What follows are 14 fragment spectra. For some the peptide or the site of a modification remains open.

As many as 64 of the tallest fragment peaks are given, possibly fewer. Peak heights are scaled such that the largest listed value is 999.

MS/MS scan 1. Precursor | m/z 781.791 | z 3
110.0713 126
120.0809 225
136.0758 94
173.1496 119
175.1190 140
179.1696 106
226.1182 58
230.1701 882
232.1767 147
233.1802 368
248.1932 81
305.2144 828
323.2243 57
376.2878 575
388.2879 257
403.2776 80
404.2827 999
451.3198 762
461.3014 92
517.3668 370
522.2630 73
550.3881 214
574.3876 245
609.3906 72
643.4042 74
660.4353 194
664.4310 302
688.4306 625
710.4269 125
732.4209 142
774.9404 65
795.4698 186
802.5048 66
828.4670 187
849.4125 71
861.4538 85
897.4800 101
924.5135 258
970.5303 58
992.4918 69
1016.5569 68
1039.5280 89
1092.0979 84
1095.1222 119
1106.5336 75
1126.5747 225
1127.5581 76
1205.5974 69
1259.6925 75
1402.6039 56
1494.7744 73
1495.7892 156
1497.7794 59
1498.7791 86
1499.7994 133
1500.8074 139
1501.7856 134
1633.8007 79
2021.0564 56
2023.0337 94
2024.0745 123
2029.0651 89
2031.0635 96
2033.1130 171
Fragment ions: {"451.32": "y1 +K(+304.21)", "550.39": "y2 +V", "664.43": "y3 +N", "795.47": "y4 +M", "924.51": "y5 +E", "1126.57": "y7 +SD", "828.47": "y9++ +PK(+304.21)", "404.28": "b1 +(+304.21)-V", "517.37": "b2 +L", "574.39": "b3 +G", "688.43": "b4 +N", "609.39": "b6++ +PK(+304.21)", "710.43": "b8++ +SD", "774.94": "b9++ +E", "897.48": "b11++ +MN", "376.29": "a1", "660.44": "a4", "732.42": "internal-PK(+304.21)SD", "305.21": "intact tag"}
Possible identities:
1. (+304.21)-VLGNPK(+304.21)SDEMNVK(+304.21) | 99%
Order not shown by the fragments: P5-K6, S7-D8

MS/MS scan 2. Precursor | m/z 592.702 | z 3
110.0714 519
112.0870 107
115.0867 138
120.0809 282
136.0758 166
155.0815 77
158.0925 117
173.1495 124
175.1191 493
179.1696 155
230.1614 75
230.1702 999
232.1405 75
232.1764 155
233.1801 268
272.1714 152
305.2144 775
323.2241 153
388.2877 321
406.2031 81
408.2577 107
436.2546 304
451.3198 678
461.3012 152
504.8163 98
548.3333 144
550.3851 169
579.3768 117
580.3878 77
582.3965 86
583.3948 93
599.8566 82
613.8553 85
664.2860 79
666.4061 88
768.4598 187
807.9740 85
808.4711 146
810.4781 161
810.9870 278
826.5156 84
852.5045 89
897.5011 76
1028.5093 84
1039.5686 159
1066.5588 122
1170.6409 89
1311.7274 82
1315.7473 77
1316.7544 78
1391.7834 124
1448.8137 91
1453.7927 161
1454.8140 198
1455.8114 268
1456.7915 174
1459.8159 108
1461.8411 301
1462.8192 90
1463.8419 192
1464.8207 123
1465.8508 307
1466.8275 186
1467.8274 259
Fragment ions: {"451.32": "y1 +K(+304.21)", "550.39": "y2 +V", "768.46": "y4 +SM", "897.50": "y5 +E", "1039.57": "y7 +AA", "504.82": "b4++", "548.33": "b5++ +S", "613.86": "b6++ +M", "305.21": "intact tag"}
Possible identities:
1. (+304.21)-K(+304.21)AAESMVK(+304.21) | 90%
Order not shown by the fragments: none

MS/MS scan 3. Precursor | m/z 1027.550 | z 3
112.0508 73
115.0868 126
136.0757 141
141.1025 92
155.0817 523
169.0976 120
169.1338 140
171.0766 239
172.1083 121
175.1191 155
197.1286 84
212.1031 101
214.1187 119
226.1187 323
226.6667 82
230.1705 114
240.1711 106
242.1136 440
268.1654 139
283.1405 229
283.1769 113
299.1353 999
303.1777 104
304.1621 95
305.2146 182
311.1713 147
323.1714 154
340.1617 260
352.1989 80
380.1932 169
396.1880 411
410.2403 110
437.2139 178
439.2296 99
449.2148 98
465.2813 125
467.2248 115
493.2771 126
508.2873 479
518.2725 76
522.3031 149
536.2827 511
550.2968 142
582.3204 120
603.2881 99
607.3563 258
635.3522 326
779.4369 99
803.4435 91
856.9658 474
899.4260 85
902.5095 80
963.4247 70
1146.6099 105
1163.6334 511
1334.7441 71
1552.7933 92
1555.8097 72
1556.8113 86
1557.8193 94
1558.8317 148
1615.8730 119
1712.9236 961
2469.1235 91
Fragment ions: {"175.12": "y1 +R", "304.16": "y2 +E", "1163.63": "y8", "582.32": "y8++", "1615.87": "y14", "1712.92": "y15 +P", "856.97": "y15++", "171.08": "b2 +(+42.01)-AG", "242.11": "b3 +A", "299.14": "b4 +G", "396.19": "b5 +P", "467.22": "b6 +A", "1146.61": "y8-NH3", "449.21": "b6-H2O", "603.29": "b8-H2O", "214.12": "a3", "439.23": "a6", "141.10": "internal-PA-CO", "155.08": "internal-GP", "169.10": "internal-PA", "169.13": "internal-PV-CO", "197.13": "internal-PV", "212.10": "internal-GGP", "226.12": "internal-AGP", "268.17": "internal-PGL", "283.14": "internal-GAGP", "311.17": "internal-GGPV", "323.17": "internal-GPAP", "340.16": "internal-PGAGG", "380.19": "internal-PGPGA", "437.21": "internal-PGAGGP", "493.28": "internal-PGLPGA", "305.21": "intact tag"}
Possible identities:
1. (+42.01)-AGAGPAPGLPGAGGPVVPGPGAGIPGK(+304.21)SGEER | 90%
Order not shown by the fragments: A1-G2, P7-V17, G19-I24, P25-E30

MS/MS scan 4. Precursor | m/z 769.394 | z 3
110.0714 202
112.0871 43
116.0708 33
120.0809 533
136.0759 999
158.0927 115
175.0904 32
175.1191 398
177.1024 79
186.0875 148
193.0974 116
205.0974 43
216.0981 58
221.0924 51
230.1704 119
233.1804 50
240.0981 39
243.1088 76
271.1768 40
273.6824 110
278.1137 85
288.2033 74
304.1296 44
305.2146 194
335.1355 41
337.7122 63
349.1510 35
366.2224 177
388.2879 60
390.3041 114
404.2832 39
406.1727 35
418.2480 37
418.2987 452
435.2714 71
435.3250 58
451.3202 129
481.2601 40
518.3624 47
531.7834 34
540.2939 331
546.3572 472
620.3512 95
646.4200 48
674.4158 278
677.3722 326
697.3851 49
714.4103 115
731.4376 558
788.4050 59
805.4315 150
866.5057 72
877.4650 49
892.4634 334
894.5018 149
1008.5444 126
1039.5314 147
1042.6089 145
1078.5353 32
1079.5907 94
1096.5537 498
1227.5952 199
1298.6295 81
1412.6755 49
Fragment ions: {"175.12": "y1 +R", "288.20": "y2 +L", "435.27": "y3 +F", "620.35": "y5 +GQ", "677.37": "y6 +G", "805.43": "y7 +Q", "892.46": "y8 +S", "1039.53": "y9 +F", "1096.55": "y10 +G", "1227.60": "y11 +M", "1298.63": "y12 +A", "1412.68": "y13 +N", "418.30": "b1 +(+304.21)-L", "546.36": "b2 +Q", "674.42": "b3 +Q", "731.44": "b4 +G", "894.50": "b5 +Y", "1008.54": "b6 +N", "1079.59": "b7 +A", "158.09": "y1-NH3", "271.18": "y2-NH3", "418.25": "y3-NH3", "788.41": "y7-NH3", "1078.54": "y10-H2O", "714.41": "b4-NH3", "390.30": "a1", "518.36": "a2", "646.42": "a3", "866.51": "a5", "177.10": "internal-GF-CO", "186.09": "internal-QG", "193.10": "internal-GY-CO", "205.10": "internal-GF", "216.10": "internal-SQ", "221.09": "internal-GY", "243.11": "internal-QGG", "278.11": "internal-YN", "335.14": "internal-GYN", "349.15": "internal-QGY", "406.17": "internal-GYNA", "112.09": "R-NH3 immonium", "120.08": "F immonium", "136.08": "Y immonium", "305.21": "intact tag"}
Possible identities:
1. (+304.21)-LQQGYNAMGFSQGGQFLR | 99%
Order not shown by the fragments: G14-Q15

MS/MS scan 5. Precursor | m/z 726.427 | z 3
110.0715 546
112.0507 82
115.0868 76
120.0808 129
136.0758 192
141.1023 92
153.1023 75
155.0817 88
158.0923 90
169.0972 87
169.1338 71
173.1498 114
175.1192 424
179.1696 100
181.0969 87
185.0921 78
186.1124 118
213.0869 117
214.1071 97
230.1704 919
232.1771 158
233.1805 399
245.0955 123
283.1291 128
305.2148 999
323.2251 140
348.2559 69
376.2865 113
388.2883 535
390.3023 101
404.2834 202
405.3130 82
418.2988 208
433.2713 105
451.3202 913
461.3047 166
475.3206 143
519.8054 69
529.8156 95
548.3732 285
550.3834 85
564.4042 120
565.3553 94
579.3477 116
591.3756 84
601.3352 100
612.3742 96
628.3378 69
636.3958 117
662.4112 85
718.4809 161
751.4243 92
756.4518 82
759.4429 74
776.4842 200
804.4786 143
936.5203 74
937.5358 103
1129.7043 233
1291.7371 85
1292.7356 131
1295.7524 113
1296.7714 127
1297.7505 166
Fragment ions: {"451.32": "y1 +K(+304.21)", "564.40": "y2 +L", "776.48": "y4 +PD", "529.82": "b7++", "579.35": "b8++ +V", "662.41": "y3-NH3", "305.21": "intact tag"}
Possible identities:
1. (+304.21)-SRLQTAPVPM(+15.99)PDLK(+304.21) | 90%
Order not shown by the fragments: S1-P7, P9-M10, P11-D12

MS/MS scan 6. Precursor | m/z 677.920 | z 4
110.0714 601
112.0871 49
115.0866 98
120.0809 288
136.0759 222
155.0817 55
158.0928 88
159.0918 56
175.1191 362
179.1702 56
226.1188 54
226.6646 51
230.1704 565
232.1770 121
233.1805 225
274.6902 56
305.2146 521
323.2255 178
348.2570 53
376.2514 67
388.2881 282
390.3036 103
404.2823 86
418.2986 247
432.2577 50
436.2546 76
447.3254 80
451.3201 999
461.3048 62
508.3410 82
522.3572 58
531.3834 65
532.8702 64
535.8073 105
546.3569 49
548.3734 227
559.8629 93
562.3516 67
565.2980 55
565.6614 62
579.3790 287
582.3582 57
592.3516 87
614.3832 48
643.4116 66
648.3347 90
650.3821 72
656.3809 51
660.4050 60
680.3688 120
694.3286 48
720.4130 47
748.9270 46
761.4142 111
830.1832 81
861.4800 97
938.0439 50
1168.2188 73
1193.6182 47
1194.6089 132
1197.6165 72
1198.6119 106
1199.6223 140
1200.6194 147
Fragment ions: {"451.32": "y1 +K(+304.21)", "643.41": "y6++", "418.30": "b1 +(+304.21)-I", "531.38": "b2 +I", "532.87": "b4++ +K(+304.21)T", "390.30": "a1", "305.21": "intact tag"}
Possible identities:
1. (+304.21)-IIK(+304.21)TPM(+15.99)DMGTIK(+304.21)K(+304.21) | 80%
2. (+304.21)-IIK(+304.21)TPMDM(+15.99)GTIK(+304.21)K(+304.21) | 10%
The peaks do not settle the modification site.

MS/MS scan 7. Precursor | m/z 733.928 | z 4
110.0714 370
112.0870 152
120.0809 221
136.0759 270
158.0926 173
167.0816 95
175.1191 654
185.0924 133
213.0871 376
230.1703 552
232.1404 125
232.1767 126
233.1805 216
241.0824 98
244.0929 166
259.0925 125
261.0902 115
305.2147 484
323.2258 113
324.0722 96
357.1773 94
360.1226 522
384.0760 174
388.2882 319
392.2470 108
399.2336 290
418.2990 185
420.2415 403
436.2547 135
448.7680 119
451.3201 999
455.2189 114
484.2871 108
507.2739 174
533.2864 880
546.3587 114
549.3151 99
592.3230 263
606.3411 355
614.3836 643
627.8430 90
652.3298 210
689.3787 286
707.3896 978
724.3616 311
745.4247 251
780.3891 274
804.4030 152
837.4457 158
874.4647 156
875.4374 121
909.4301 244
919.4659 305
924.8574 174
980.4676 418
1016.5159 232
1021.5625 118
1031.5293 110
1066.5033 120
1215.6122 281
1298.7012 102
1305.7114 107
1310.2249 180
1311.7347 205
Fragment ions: {"175.12": "y1 +R", "232.14": "y2 +G", "533.29": "y5 +GML", "804.40": "y8 +GVD", "875.44": "y9 +A", "1031.53": "y11 +GV", "1215.61": "y13 +PS", "392.25": "b1 +(+304.21)-S", "158.09": "y1-NH3", "112.09": "R-NH3 immonium", "305.21": "intact tag"}
Possible identities:
1. (+304.21)-SLTLARPLK(+304.21)EPSGVAGVDGMLGR | 90%
Order not shown by the fragments: L2-E10, P11-S12, G13-V14, G16-D18, G19-L21

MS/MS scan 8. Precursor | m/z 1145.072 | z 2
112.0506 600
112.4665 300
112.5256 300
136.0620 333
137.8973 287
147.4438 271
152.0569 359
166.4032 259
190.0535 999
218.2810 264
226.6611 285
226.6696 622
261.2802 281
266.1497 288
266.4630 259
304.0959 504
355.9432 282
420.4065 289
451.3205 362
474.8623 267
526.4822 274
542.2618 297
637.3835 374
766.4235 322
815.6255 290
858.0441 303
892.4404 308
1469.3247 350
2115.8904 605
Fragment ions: {"451.32": "y1 +K(+304.21)", "637.38": "y3 +GE", "766.42": "y4 +E", "190.05": "b1 +(+42.01)-M(+15.99)", "304.10": "b2 +N", "266.15": "internal-APP", "542.26": "internal-PPAFE"}
Possible identities:
1. (+42.01)-M(+15.99)NAPPAFESFLLFEGEK(+304.21) | 90%
Order not shown by the fragments: A3-F13, G15-E16

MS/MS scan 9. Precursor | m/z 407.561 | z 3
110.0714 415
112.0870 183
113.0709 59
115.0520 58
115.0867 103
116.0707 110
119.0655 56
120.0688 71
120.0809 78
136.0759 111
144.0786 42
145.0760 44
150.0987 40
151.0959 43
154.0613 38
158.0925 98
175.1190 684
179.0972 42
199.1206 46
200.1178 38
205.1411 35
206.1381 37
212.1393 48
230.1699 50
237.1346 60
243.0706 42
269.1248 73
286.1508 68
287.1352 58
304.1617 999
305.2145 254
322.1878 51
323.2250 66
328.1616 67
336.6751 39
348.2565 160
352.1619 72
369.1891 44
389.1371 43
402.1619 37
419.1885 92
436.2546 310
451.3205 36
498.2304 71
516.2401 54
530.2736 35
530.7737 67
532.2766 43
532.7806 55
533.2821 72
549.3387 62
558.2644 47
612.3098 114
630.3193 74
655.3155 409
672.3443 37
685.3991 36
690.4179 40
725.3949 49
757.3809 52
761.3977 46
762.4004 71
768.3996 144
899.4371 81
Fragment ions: {"175.12": "y1 +R", "304.16": "y2 +E", "419.19": "y3 +D", "672.34": "y5 +PR", "336.68": "y5++", "436.25": "b1 +(+304.21)-M", "549.34": "b2 +L", "158.09": "y1-NH3", "286.15": "y2-H2O", "287.14": "y2-NH3", "402.16": "y3-NH3", "558.26": "y4-NH3", "655.32": "y5-NH3", "328.16": "y5-NH3++", "768.40": "y6-NH3", "369.19": "internal-PRD", "498.23": "internal-PRDE", "112.09": "R-NH3 immonium", "305.21": "intact tag"}
Possible identities:
1. (+304.21)-MLPRDER | 99%
Order not shown by the fragments: P3-R4

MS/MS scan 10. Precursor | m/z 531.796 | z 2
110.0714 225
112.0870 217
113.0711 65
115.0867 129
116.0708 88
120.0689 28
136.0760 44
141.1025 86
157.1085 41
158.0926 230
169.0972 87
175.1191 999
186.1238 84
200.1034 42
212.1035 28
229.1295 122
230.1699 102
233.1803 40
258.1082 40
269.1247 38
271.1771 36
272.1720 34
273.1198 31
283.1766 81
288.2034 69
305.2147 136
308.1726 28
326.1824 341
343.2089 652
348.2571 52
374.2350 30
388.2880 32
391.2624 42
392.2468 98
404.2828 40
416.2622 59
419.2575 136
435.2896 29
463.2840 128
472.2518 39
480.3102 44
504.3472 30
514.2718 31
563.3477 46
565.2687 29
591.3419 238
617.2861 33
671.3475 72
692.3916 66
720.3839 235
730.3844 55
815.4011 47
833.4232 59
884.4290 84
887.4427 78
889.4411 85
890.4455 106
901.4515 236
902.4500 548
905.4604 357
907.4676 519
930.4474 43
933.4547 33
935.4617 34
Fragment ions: {"175.12": "y1 +R", "343.21": "y3 +PA", "472.25": "y4 +E", "671.35": "y6 +AQ", "392.25": "b1 +(+304.21)-S", "463.28": "b2 +A", "591.34": "b3 +Q", "720.38": "b4 +E", "157.11": "y1-H2O", "158.09": "y1-NH3", "229.13": "y2-NH3", "326.18": "y3-NH3", "435.29": "a2", "563.35": "a3", "692.39": "a4", "141.10": "internal-PA-CO", "169.10": "internal-PA", "200.10": "internal-AQ", "258.11": "internal-QE", "112.09": "R-NH3 immonium", "305.21": "intact tag"}
Possible identities:
1. (+304.21)-SAQEPAR | 99%
Order not shown by the fragments: P5-A6

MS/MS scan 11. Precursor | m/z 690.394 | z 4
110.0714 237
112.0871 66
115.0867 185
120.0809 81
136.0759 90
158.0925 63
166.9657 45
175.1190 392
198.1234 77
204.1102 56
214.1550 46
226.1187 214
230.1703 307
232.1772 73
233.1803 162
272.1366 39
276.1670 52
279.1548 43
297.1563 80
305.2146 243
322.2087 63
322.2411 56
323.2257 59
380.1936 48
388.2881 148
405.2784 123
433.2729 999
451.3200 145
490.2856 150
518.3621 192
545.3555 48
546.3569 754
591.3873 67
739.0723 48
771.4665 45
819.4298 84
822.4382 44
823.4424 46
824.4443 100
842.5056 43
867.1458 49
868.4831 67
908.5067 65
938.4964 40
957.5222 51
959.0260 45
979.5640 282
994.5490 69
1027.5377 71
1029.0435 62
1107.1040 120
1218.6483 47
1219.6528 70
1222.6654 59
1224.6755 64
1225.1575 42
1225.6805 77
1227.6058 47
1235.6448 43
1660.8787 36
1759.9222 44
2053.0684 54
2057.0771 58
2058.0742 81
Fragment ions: {"175.12": "y1 +R", "979.56": "y5", "490.29": "y5++", "908.51": "y10++", "959.03": "y11++ +T", "994.55": "y12++ +A", "1107.10": "y14++ +PQ", "433.27": "b1 +(+304.21)-Q", "546.36": "b2 +I", "771.47": "b4 +PQ", "842.51": "b5 +A", "158.09": "y1-NH3", "405.28": "a1", "518.36": "a2", "198.12": "internal-PQ-CO", "226.12": "internal-PQ", "297.16": "internal-PQA", "112.09": "R-NH3 immonium", "305.21": "intact tag"}
Possible identities:
1. (+304.21)-QIPQATASMK(+304.21)DGK(+304.21)WER | 90%
Order not shown by the fragments: P3-Q4, A7-D11, G12-E15

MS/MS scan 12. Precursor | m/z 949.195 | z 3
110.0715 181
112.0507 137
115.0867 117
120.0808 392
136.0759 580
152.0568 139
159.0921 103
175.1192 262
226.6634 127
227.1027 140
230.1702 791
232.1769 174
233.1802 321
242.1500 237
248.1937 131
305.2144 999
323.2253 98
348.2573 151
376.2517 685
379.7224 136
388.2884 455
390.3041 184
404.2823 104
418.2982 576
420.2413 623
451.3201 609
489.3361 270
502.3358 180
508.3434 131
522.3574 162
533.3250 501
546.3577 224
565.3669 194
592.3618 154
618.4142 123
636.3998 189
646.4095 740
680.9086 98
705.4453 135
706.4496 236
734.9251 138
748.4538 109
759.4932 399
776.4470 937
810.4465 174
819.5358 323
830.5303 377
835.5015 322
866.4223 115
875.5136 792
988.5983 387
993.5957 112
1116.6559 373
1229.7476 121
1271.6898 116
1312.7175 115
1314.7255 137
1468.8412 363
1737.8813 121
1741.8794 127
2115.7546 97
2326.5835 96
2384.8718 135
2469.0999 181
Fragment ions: {"451.32": "y1 +K(+304.21)", "522.36": "y2 +A", "636.40": "y3 +N", "680.91": "y6++ +YEK(+304.21)", "420.24": "b1 +(+304.21)-D", "533.33": "b2 +L", "646.41": "b3 +L", "759.49": "b4 +I", "830.53": "b5 +A", "993.60": "b6 +Y", "1271.69": "b8 +YD", "618.41": "a3", "136.08": "Y immonium", "305.21": "intact tag"}
Possible identities:
1. (+304.21)-DLLIAYYDVDYEK(+304.21)NAK(+304.21) | 99%
Order not shown by the fragments: Y7-D8, V9-D10, Y11-K13

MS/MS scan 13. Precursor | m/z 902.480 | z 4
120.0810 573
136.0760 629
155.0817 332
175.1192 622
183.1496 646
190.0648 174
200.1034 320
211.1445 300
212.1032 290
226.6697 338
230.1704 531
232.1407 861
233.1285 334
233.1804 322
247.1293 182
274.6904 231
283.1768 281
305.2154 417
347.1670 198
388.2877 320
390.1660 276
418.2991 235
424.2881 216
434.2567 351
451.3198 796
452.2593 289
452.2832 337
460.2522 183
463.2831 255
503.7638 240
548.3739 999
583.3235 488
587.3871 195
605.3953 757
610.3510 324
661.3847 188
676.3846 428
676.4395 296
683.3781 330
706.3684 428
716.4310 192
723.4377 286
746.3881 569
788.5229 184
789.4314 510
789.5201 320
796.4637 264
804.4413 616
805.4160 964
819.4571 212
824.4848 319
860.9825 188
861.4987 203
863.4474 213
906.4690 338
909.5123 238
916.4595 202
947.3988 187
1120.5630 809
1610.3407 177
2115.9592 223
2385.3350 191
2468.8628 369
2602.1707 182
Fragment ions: {"451.32": "y1 +K(+304.21)", "548.37": "y2 +P", "274.69": "y2++", "605.40": "y3 +G", "434.26": "b1 +(+304.21)-E", "676.38": "b3 +LE", "804.44": "b4 +Q", "1120.56": "b7 +VCN", "587.39": "y3-H2O", "716.43": "y4-NH3", "212.10": "internal-GGP", "120.08": "F immonium", "136.08": "Y immonium", "305.22": "intact tag"}
Possible identities:
1. (+304.21)-ELEQVCNPIISGLYQGAGGPGPGGFGAQGPK(+304.21) | 90%
Order not shown by the fragments: L2-E3, V5-N7, P8-Q28

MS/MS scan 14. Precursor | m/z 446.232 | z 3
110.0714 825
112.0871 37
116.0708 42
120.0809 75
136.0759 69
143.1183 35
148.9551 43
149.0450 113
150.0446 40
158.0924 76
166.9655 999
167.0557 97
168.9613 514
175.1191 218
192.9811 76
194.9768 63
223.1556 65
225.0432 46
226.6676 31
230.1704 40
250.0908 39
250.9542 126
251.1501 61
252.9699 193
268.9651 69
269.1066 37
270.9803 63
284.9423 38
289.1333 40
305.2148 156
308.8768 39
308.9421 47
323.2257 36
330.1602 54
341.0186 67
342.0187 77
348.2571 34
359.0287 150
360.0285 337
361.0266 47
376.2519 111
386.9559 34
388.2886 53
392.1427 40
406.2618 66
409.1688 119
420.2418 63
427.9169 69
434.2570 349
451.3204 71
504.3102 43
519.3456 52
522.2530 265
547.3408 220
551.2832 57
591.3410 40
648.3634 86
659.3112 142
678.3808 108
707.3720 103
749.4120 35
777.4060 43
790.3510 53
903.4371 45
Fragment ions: {"175.12": "y1 +R", "409.17": "y3 +CM", "522.25": "y4 +L", "659.31": "y5 +H", "330.16": "y5++", "790.35": "y6 +M", "903.44": "y7 +L", "434.26": "b1 +(+304.21)-E", "547.34": "b2 +L", "678.38": "b3 +M", "158.09": "y1-NH3", "289.13": "y2-NH3", "392.14": "y3-NH3", "406.26": "a1", "519.35": "a2", "110.07": "H immonium", "112.09": "R-NH3 immonium", "305.21": "intact tag"}
Possible identities:
1. (+304.21)-ELMHLCMR | 99%
Order not shown by the fragments: C6-M7

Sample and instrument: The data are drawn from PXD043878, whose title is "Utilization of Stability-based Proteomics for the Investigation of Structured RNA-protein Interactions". organism=Homo sapiens. Recorded for this sample: strain: LNCaP; material: nuclear lysate. Proteolysis: trypsin. Setup: Orbitrap Exploris 480, HCD.